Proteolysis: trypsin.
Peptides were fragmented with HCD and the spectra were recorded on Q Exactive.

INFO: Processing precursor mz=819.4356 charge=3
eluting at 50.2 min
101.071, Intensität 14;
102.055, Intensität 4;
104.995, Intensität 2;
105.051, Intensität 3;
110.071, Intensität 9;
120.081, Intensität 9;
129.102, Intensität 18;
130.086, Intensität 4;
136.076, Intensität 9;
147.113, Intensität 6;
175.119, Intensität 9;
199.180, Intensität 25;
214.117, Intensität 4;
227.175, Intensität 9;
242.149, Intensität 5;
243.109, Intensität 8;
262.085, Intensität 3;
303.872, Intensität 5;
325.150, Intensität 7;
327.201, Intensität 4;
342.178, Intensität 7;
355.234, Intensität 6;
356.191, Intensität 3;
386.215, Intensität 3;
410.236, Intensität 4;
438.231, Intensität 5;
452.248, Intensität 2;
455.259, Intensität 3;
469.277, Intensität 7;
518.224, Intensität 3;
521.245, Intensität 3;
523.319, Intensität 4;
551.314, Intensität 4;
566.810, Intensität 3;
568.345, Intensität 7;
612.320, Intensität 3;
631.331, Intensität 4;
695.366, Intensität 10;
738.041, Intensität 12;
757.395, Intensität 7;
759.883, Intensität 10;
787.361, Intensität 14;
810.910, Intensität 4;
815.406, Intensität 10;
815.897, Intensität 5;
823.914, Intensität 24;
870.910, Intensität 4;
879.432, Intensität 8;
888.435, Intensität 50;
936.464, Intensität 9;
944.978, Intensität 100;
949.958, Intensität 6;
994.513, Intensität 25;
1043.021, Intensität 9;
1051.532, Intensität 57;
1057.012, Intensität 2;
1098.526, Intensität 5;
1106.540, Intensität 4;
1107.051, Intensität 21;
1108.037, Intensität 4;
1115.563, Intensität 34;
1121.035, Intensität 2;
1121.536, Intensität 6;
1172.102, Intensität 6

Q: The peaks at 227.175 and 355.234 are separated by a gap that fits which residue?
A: Gap of 128.059 observed, consistent with residue mass 128.059 for glutamine (Q).

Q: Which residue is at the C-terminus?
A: It is arginine (R).

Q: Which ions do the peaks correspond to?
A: 175.119 -> y1 +R | 386.215 -> y3 +PN | 566.810 -> y9^2 | 631.331 -> y10^2 +E | 695.366 -> y11^2 +Q | 759.883 -> y12^2 +E | 823.914 -> y13^2 +Q | 888.435 -> y14^2 +E | 944.978 -> y15^2 +L | 994.513 -> y16^2 +V | 1051.532 -> y17^2 +N | 1115.563 -> y18^2 +Q | 1172.102 -> y19^2 +L | 227.175 -> b2 +LL | 355.234 -> b3 +Q | 469.277 -> b4 +N | 568.345 -> b5 +V | 612.320 -> y5-NH3 | 815.406 -> y13-NH3^2 | 879.432 -> y14-H2O^2 | 936.464 -> y15-NH3^2 | 1043.021 -> y17-NH3^2 | 1107.051 -> y18-NH3^2 | 452.248 -> b4-NH3 | 551.314 -> b5-NH3 | 199.180 -> a2 | 214.117 -> int NV | 242.149 -> int LQ | 243.109 -> int QN | 327.201 -> int NVL | 342.178 -> int QNV | 356.191 -> int LQN | 455.259 -> int LQNV | 101.071 -> imm Q | 102.055 -> imm E | 136.076 -> imm Y

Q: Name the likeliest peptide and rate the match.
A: {"LLQNVLEQEQEQVLYSRPNR": 0.99}

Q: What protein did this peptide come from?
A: Nesprin-1 (SYNE1, Q8NF91), residues 6312 to 6331.

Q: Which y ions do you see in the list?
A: y1, y3, y9, y10, y11, y12, y13, y14, y15, y16, y17, y18 and y19.